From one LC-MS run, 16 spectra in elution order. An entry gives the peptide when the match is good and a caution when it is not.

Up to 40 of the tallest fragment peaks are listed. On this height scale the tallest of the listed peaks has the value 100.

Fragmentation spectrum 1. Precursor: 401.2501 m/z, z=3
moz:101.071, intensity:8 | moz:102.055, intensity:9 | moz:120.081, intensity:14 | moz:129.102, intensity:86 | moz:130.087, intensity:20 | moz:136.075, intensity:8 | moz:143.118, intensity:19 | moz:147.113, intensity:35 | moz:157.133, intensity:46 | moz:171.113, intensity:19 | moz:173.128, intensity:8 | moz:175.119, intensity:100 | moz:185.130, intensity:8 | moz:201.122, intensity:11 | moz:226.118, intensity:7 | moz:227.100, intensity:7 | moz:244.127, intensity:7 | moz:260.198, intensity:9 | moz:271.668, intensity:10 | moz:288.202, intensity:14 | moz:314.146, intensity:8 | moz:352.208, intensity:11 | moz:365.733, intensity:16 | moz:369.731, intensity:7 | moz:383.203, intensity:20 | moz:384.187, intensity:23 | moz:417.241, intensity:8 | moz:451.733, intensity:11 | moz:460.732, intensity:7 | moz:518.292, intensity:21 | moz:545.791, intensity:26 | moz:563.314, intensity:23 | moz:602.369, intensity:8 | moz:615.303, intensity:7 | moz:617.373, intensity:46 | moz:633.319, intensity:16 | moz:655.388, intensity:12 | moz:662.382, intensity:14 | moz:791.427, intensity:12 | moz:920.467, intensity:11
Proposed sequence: unassigned

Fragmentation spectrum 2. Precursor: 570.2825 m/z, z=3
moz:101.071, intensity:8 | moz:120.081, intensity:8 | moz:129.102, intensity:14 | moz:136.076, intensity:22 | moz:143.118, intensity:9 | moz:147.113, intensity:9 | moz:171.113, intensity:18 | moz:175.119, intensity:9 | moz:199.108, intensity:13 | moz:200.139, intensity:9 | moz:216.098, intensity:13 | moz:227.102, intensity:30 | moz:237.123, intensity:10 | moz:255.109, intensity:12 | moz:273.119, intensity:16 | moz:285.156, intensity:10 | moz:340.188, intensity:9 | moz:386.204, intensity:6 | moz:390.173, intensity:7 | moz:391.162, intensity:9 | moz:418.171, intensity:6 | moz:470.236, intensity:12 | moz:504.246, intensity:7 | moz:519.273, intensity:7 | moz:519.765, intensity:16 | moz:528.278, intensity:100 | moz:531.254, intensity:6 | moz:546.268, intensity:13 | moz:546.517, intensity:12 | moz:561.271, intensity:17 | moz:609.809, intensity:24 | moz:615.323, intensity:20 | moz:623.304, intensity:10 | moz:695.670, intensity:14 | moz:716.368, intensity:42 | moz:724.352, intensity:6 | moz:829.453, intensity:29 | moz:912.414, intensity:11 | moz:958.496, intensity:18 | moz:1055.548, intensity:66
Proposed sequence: none found

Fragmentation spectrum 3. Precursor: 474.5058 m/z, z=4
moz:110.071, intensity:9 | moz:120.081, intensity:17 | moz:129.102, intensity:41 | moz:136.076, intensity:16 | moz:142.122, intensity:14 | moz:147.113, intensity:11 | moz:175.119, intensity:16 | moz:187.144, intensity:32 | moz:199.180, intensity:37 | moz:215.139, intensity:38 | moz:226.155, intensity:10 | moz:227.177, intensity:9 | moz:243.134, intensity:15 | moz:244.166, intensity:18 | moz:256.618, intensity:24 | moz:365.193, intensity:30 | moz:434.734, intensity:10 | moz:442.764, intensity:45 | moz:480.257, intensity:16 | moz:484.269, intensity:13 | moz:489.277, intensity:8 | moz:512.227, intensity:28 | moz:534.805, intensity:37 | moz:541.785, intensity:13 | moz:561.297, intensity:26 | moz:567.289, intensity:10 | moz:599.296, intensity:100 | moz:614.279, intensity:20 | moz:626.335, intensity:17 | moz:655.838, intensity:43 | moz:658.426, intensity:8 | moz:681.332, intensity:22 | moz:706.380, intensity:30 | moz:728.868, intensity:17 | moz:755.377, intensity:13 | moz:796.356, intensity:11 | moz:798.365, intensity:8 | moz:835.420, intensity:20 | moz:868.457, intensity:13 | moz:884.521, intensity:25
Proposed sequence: unknown
Several fragments fit a peptide of similar m/z: HGAVM[Oxidation]IDNSSAFR [z=3] - y1 175.119, b4 365.193, y4 480.257, b5 512.227, y5 567.289, y6 681.332, y7 796.356

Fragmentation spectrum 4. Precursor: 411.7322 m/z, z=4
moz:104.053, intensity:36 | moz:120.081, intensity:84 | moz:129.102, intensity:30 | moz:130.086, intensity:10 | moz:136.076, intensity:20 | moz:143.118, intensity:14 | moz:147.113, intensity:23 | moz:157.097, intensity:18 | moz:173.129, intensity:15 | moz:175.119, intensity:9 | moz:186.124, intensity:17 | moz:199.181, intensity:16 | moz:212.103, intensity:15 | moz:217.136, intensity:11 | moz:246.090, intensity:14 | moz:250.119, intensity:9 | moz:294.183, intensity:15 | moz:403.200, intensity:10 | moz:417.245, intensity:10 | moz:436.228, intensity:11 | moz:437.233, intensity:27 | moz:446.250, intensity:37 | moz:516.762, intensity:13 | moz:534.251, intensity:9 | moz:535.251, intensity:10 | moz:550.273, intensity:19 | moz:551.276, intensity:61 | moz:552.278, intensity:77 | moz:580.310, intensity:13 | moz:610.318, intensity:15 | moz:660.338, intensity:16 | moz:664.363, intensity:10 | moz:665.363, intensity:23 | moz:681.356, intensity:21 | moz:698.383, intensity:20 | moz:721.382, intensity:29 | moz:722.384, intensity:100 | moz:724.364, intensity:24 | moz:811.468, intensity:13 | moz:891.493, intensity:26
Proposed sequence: unidentified

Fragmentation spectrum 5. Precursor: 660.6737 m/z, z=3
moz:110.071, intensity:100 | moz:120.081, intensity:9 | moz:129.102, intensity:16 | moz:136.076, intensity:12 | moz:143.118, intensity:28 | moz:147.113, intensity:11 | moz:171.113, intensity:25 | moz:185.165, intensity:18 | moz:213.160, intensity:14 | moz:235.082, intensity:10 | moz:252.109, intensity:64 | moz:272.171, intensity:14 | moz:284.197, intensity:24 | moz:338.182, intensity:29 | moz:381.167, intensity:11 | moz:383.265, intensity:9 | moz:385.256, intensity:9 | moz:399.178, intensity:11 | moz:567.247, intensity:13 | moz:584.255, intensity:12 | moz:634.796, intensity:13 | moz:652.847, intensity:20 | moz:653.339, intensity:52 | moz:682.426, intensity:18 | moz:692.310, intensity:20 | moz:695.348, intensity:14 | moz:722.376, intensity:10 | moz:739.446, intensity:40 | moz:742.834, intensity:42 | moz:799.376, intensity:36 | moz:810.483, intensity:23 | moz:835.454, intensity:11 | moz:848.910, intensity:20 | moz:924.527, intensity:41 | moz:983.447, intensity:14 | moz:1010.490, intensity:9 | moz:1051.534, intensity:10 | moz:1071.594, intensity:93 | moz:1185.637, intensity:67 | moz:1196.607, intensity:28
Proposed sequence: AVIVITDGENHEGGAVEAAK
ID confidence: 0.90
Peak labels:
moz:110.071, intensity:100, assignment:Imm-H | moz:120.081, intensity:9, assignment:unassigned | moz:129.102, intensity:16, assignment:y1-18 | moz:136.076, intensity:12, assignment:unassigned | moz:143.118, intensity:28, assignment:a2 | moz:147.113, intensity:11, assignment:y1 | moz:171.113, intensity:25, assignment:b2 | moz:185.165, intensity:18, assignment:unassigned | moz:213.160, intensity:14, assignment:unassigned | moz:235.082, intensity:10, assignment:unassigned | moz:252.109, intensity:64, assignment:unassigned | moz:272.171, intensity:14, assignment:unassigned | moz:284.197, intensity:24, assignment:b3 | moz:338.182, intensity:29, assignment:unassigned | moz:381.167, intensity:11, assignment:unassigned | moz:383.265, intensity:9, assignment:b4 | moz:385.256, intensity:9, assignment:unassigned | moz:399.178, intensity:11, assignment:unassigned | moz:567.247, intensity:13, assignment:unassigned | moz:584.255, intensity:12, assignment:unassigned | moz:634.796, intensity:13, assignment:y13(2+) | moz:652.847, intensity:20, assignment:unassigned | moz:653.339, intensity:52, assignment:unassigned | moz:682.426, intensity:18, assignment:unassigned | moz:692.310, intensity:20, assignment:y14(2+) | moz:695.348, intensity:14, assignment:unassigned | moz:722.376, intensity:10, assignment:unassigned | moz:739.446, intensity:40, assignment:unassigned | moz:742.834, intensity:42, assignment:y15(2+) | moz:799.376, intensity:36, assignment:y16(2+) | moz:810.483, intensity:23, assignment:unassigned | moz:835.454, intensity:11, assignment:unassigned | moz:848.910, intensity:20, assignment:y17(2+) | moz:924.527, intensity:41, assignment:unassigned | moz:983.447, intensity:14, assignment:unassigned | moz:1010.490, intensity:9, assignment:unassigned | moz:1051.534, intensity:10, assignment:unassigned | moz:1071.594, intensity:93, assignment:unassigned | moz:1185.637, intensity:67, assignment:unassigned | moz:1196.607, intensity:28, assignment:unassigned

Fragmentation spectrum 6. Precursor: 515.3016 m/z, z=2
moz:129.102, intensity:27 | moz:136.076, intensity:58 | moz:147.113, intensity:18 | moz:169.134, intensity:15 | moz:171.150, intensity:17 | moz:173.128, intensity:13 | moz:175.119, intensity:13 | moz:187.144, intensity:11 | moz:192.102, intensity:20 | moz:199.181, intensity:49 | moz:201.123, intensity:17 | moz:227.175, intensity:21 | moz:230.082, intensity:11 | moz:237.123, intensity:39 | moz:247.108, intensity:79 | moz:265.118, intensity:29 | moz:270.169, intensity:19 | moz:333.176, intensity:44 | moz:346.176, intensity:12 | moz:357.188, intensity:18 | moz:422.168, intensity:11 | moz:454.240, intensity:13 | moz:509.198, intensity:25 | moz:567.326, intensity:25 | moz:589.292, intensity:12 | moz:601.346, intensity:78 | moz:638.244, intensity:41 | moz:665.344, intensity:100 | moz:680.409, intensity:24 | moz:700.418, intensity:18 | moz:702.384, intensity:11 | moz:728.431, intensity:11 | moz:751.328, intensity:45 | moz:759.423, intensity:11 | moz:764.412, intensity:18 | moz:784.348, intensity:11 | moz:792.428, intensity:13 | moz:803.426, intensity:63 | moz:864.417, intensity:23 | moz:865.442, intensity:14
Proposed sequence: ILTLDELGR
ID confidence: 0.65
Close rivals: IITIEDGIR (prob. 0.10); other (prob. 0.25)
More than one sequence is compatible with the scan.
Peak labels, assuming the first:
moz:129.102, intensity:27, assignment:unassigned | moz:136.076, intensity:58, assignment:unassigned | moz:147.113, intensity:18, assignment:unassigned | moz:169.134, intensity:15, assignment:unassigned | moz:171.150, intensity:17, assignment:unassigned | moz:173.128, intensity:13, assignment:unassigned | moz:175.119, intensity:13, assignment:y1 | moz:187.144, intensity:11, assignment:unassigned | moz:192.102, intensity:20, assignment:unassigned | moz:199.181, intensity:49, assignment:a2 | moz:201.123, intensity:17, assignment:unassigned | moz:227.175, intensity:21, assignment:b2 | moz:230.082, intensity:11, assignment:unassigned | moz:237.123, intensity:39, assignment:unassigned | moz:247.108, intensity:79, assignment:unassigned | moz:265.118, intensity:29, assignment:unassigned | moz:270.169, intensity:19, assignment:unassigned | moz:333.176, intensity:44, assignment:unassigned | moz:346.176, intensity:12, assignment:unassigned | moz:357.188, intensity:18, assignment:unassigned | moz:422.168, intensity:11, assignment:unassigned | moz:454.240, intensity:13, assignment:unassigned | moz:509.198, intensity:25, assignment:unassigned | moz:567.326, intensity:25, assignment:unassigned | moz:589.292, intensity:12, assignment:y5 | moz:601.346, intensity:78, assignment:unassigned | moz:638.244, intensity:41, assignment:unassigned | moz:665.344, intensity:100, assignment:unassigned | moz:680.409, intensity:24, assignment:unassigned | moz:700.418, intensity:18, assignment:unassigned | moz:702.384, intensity:11, assignment:y6 | moz:728.431, intensity:11, assignment:unassigned | moz:751.328, intensity:45, assignment:unassigned | moz:759.423, intensity:11, assignment:unassigned | moz:764.412, intensity:18, assignment:unassigned | moz:784.348, intensity:11, assignment:unassigned | moz:792.428, intensity:13, assignment:unassigned | moz:803.426, intensity:63, assignment:y7 | moz:864.417, intensity:23, assignment:unassigned | moz:865.442, intensity:14, assignment:unassigned
Probably co-isolated: NKNPLIILESC[Carbamidomethyl]DK [z=3] - y1 147.113, b3 357.188, y3 422.168, b4 454.240, b5 567.326, y5 638.244, b6 680.409, y6 751.328, y7 864.417

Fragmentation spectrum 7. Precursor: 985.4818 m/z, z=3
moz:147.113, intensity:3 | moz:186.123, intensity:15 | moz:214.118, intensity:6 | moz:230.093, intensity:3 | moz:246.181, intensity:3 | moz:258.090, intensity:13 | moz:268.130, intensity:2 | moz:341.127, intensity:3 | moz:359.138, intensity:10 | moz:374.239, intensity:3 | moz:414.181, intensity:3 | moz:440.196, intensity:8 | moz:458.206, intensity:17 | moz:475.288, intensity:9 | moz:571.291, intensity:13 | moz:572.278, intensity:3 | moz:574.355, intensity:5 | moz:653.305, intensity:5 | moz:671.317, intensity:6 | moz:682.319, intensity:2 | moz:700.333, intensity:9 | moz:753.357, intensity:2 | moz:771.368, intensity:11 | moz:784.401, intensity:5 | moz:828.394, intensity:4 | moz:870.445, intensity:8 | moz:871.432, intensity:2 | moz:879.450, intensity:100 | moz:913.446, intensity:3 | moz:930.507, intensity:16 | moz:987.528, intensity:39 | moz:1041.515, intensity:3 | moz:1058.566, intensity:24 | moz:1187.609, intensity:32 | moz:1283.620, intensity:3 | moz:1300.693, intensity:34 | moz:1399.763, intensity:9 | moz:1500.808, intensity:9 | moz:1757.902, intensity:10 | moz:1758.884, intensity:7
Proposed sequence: unassigned
Several fragments fit a peptide of similar m/z: NVPC[Carbamidomethyl]TVIEAGPC[Carbamidomethyl]VVTQVK [z=2] - y1 147.113, b2 214.118, y2 246.181, y3 374.239, y4 475.288, y5 574.355, b6 671.317, b7 784.401, b8 913.446, y8 930.507, y9 987.528, y10 1058.566, y11 1187.609, y12 1300.693, y13 1399.763, y14 1500.808, y16 1757.902

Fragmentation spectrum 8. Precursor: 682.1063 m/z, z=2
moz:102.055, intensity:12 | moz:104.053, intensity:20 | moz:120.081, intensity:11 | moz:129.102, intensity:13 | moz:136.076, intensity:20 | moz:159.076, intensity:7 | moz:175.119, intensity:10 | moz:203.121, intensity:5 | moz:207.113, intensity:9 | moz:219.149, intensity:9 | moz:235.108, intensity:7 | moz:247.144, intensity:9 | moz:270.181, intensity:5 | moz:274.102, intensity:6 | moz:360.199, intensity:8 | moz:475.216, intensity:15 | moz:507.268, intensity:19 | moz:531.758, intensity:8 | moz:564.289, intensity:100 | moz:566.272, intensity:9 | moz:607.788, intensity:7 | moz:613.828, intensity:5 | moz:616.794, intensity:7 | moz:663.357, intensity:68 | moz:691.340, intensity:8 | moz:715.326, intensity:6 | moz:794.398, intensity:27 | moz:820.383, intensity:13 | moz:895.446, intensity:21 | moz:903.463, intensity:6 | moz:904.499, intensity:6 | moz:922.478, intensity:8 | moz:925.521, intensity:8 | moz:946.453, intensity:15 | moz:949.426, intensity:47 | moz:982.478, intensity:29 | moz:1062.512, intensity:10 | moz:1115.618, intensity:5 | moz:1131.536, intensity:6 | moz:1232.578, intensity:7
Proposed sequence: unknown
Several fragments fit a peptide of similar m/z: YADKNVEEISTMVGFANR [z=3] - y1 175.119, b2 235.108, y3 360.199, y4 507.268, y5 564.289, y6 663.357, b6 691.340, y7 794.398, b7 820.383, y8 895.446, b8 949.426, y9 982.478, b9 1062.512

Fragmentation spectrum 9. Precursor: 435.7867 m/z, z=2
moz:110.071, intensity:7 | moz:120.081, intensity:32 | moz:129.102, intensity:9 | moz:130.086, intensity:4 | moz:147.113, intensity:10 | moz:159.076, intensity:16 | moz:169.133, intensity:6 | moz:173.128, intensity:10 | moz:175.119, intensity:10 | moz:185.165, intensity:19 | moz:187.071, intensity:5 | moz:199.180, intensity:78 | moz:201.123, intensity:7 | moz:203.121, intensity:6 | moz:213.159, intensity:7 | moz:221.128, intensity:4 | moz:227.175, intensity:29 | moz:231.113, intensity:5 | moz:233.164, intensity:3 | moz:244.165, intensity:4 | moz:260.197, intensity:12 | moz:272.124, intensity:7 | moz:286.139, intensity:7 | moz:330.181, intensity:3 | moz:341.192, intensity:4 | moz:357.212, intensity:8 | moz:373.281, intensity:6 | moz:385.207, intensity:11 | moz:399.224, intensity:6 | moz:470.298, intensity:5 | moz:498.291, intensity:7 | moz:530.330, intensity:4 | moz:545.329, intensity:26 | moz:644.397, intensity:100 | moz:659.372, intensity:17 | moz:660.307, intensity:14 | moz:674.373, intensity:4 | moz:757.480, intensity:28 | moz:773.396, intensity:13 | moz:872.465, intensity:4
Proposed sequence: LLVGDILK
ID confidence: 0.70
Close rivals: LIVGDIIK (prob. 0.25)
The I/L forms fit the peaks equally well.
Peak labels, assuming the first:
moz:110.071, intensity:7, assignment:unassigned | moz:120.081, intensity:32, assignment:unassigned | moz:129.102, intensity:9, assignment:y1-18 | moz:130.086, intensity:4, assignment:y1-17 | moz:147.113, intensity:10, assignment:y1 | moz:159.076, intensity:16, assignment:unassigned | moz:169.133, intensity:6, assignment:unassigned | moz:173.128, intensity:10, assignment:unassigned | moz:175.119, intensity:10, assignment:unassigned | moz:185.165, intensity:19, assignment:int(LV-28) | moz:187.071, intensity:5, assignment:unassigned | moz:199.180, intensity:78, assignment:a2 | moz:201.123, intensity:7, assignment:unassigned | moz:203.121, intensity:6, assignment:unassigned | moz:213.159, intensity:7, assignment:int(LV) | moz:221.128, intensity:4, assignment:unassigned | moz:227.175, intensity:29, assignment:b2 | moz:231.113, intensity:5, assignment:unassigned | moz:233.164, intensity:3, assignment:unassigned | moz:244.165, intensity:4, assignment:unassigned | moz:260.197, intensity:12, assignment:y2 | moz:272.124, intensity:7, assignment:int(VGD) | moz:286.139, intensity:7, assignment:int(GDI) | moz:330.181, intensity:3, assignment:unassigned | moz:341.192, intensity:4, assignment:unassigned | moz:357.212, intensity:8, assignment:unassigned | moz:373.281, intensity:6, assignment:y3 | moz:385.207, intensity:11, assignment:int(LVGD) | moz:399.224, intensity:6, assignment:int(GDIL) | moz:470.298, intensity:5, assignment:y4-18 | moz:498.291, intensity:7, assignment:b5 | moz:530.330, intensity:4, assignment:unassigned | moz:545.329, intensity:26, assignment:y5 | moz:644.397, intensity:100, assignment:y6 | moz:659.372, intensity:17, assignment:unassigned | moz:660.307, intensity:14, assignment:unassigned | moz:674.373, intensity:4, assignment:unassigned | moz:757.480, intensity:28, assignment:y7 | moz:773.396, intensity:13, assignment:unassigned | moz:872.465, intensity:4, assignment:unassigned
Probably co-isolated: DAFTVLGFDHGK [z=3] - b2 187.071, y3 341.192, y6 660.307, y7 773.396, y8 872.465

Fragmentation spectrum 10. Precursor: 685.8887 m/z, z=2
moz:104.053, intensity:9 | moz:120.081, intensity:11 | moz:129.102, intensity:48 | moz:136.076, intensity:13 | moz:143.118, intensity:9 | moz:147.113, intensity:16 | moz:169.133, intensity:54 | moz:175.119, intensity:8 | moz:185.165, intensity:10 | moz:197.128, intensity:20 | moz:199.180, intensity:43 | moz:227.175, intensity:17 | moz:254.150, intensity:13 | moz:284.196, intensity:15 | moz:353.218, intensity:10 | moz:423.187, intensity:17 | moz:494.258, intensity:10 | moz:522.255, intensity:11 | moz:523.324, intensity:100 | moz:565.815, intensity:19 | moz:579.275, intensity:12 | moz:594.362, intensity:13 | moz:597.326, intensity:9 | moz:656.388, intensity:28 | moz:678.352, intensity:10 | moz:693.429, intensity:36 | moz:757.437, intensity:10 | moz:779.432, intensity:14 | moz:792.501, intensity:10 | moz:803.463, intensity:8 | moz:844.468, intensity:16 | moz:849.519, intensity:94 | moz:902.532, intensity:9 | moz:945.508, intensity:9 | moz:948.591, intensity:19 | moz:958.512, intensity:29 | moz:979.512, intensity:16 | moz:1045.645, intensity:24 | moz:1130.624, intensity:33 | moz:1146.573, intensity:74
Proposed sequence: unassigned
Several fragments fit a peptide of similar m/z: IIGMNSTPVVWR [z=2] - y1 175.119, b2 227.175, b3 284.196, y5 656.388, y6 757.437, y7 844.468, y8 958.512, y10 1146.573

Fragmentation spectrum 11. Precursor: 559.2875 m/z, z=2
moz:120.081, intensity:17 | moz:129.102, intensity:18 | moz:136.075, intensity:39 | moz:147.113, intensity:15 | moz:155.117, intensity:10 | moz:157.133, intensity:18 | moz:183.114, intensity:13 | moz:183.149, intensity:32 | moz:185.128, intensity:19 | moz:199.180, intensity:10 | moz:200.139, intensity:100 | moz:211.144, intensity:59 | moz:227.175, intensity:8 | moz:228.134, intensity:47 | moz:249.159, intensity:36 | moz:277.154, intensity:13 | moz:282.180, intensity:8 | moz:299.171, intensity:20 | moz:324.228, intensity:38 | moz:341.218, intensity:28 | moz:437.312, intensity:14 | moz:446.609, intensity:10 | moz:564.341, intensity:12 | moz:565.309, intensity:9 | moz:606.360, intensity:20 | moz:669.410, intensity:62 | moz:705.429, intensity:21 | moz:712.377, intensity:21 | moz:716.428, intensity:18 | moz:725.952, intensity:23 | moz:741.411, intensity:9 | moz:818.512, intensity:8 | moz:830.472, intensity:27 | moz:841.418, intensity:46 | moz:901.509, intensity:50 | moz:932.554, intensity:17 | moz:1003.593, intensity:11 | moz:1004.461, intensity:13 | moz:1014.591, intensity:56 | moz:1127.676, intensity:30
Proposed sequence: LYEFYQVR
ID confidence: 0.65
Close rivals: other (prob. 0.35)
Peak labels:
moz:120.081, intensity:17, assignment:Imm-F | moz:129.102, intensity:18, assignment:unassigned | moz:136.075, intensity:39, assignment:Imm-Y | moz:147.113, intensity:15, assignment:unassigned | moz:155.117, intensity:10, assignment:unassigned | moz:157.133, intensity:18, assignment:unassigned | moz:183.114, intensity:13, assignment:unassigned | moz:183.149, intensity:32, assignment:unassigned | moz:185.128, intensity:19, assignment:unassigned | moz:199.180, intensity:10, assignment:unassigned | moz:200.139, intensity:100, assignment:unassigned | moz:211.144, intensity:59, assignment:unassigned | moz:227.175, intensity:8, assignment:unassigned | moz:228.134, intensity:47, assignment:unassigned | moz:249.159, intensity:36, assignment:a2 | moz:277.154, intensity:13, assignment:b2 | moz:282.180, intensity:8, assignment:unassigned | moz:299.171, intensity:20, assignment:unassigned | moz:324.228, intensity:38, assignment:unassigned | moz:341.218, intensity:28, assignment:unassigned | moz:437.312, intensity:14, assignment:unassigned | moz:446.609, intensity:10, assignment:unassigned | moz:564.341, intensity:12, assignment:unassigned | moz:565.309, intensity:9, assignment:y4 | moz:606.360, intensity:20, assignment:unassigned | moz:669.410, intensity:62, assignment:unassigned | moz:705.429, intensity:21, assignment:unassigned | moz:712.377, intensity:21, assignment:y5 | moz:716.428, intensity:18, assignment:unassigned | moz:725.952, intensity:23, assignment:unassigned | moz:741.411, intensity:9, assignment:unassigned | moz:818.512, intensity:8, assignment:unassigned | moz:830.472, intensity:27, assignment:unassigned | moz:841.418, intensity:46, assignment:y6 | moz:901.509, intensity:50, assignment:unassigned | moz:932.554, intensity:17, assignment:unassigned | moz:1003.593, intensity:11, assignment:unassigned | moz:1004.461, intensity:13, assignment:unassigned | moz:1014.591, intensity:56, assignment:unassigned | moz:1127.676, intensity:30, assignment:unassigned
Probably co-isolated: IANLVAFLQK [z=2] - y1 147.113, b2 185.128, b3 299.171, y5 606.360, y6 705.429, y7 818.512, y8 932.554, y9 1003.593

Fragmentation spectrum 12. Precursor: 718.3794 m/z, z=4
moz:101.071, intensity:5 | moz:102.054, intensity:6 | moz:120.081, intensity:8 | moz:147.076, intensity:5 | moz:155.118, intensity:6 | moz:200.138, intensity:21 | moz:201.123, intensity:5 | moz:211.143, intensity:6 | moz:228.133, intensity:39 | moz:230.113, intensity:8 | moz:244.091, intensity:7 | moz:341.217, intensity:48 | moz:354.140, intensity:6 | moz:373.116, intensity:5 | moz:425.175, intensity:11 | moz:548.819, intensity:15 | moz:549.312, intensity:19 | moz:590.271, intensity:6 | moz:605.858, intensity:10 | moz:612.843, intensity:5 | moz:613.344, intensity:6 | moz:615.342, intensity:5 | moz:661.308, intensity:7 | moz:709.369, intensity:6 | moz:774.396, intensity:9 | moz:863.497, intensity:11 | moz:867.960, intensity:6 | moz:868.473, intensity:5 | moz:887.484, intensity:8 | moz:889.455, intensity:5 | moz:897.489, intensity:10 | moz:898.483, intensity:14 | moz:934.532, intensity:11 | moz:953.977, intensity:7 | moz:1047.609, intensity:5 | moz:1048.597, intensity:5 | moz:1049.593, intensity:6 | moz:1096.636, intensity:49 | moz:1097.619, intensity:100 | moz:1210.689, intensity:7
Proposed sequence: no confident match

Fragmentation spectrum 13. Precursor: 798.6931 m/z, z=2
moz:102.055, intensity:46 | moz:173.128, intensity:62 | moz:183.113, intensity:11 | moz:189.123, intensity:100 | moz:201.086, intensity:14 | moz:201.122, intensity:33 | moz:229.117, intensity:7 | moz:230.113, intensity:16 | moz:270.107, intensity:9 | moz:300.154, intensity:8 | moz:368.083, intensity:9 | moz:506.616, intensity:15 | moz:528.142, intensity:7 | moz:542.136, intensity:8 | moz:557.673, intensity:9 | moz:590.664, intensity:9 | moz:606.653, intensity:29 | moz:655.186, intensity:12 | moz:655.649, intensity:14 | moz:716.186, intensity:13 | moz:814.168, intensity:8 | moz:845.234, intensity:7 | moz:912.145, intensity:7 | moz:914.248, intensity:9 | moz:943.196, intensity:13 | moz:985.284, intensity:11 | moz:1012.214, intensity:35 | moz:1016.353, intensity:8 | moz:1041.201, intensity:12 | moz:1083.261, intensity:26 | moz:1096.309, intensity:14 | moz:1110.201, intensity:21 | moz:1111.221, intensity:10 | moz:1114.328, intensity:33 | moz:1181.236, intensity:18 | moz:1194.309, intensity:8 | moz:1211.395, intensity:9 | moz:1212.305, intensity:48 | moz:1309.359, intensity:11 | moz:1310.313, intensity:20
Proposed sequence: unknown

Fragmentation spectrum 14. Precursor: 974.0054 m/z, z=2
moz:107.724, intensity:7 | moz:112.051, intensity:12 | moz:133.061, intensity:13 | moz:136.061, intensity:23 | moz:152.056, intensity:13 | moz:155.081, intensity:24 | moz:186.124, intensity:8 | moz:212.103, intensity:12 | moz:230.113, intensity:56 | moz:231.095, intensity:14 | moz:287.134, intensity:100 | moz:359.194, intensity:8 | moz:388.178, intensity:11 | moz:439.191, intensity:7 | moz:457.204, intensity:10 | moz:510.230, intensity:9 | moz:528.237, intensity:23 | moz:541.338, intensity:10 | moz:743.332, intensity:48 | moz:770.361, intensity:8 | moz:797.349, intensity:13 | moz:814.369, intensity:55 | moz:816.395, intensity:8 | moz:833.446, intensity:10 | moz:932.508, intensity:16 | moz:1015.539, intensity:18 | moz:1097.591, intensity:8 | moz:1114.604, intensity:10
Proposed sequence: no peptide assigned
Several fragments fit a peptide of similar m/z: TLINVYEVTVAPNSGTPGN [z=2] - y1 133.061, y3 287.134, b5 541.338, y8 743.332, y9 814.369, b7 833.446, b8 932.508

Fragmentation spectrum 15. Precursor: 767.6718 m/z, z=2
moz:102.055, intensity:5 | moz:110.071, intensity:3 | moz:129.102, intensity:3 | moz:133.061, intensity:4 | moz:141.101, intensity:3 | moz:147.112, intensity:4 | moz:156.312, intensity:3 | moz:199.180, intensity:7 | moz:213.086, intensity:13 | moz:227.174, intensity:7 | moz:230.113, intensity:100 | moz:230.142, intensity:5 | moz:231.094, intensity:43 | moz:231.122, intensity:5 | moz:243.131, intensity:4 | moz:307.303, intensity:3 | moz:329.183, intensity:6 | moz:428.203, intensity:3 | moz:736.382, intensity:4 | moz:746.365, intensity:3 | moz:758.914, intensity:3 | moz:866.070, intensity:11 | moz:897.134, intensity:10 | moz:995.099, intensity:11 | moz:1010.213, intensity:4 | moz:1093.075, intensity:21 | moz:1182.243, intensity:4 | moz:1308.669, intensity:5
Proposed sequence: unknown

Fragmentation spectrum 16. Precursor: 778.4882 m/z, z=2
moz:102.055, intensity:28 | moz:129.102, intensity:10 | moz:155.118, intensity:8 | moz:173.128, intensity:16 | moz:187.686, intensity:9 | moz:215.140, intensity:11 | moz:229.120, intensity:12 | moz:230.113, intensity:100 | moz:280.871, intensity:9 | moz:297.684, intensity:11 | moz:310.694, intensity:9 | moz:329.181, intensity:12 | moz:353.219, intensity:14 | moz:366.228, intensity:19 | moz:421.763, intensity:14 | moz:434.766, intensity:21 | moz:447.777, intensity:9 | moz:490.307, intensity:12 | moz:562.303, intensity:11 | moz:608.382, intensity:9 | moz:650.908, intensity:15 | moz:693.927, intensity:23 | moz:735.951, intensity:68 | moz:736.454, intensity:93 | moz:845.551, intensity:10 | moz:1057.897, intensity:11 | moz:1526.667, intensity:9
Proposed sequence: no confident match

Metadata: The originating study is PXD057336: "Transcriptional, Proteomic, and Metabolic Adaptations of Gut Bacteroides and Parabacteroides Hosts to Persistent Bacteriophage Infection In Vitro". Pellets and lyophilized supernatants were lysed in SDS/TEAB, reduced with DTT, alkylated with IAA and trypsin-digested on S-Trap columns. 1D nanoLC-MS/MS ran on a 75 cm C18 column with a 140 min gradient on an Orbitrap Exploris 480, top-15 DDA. The protease used was trypsin. The peptide ions were fragmented by HCD; the mass spectrometer was Orbitrap Exploris 480.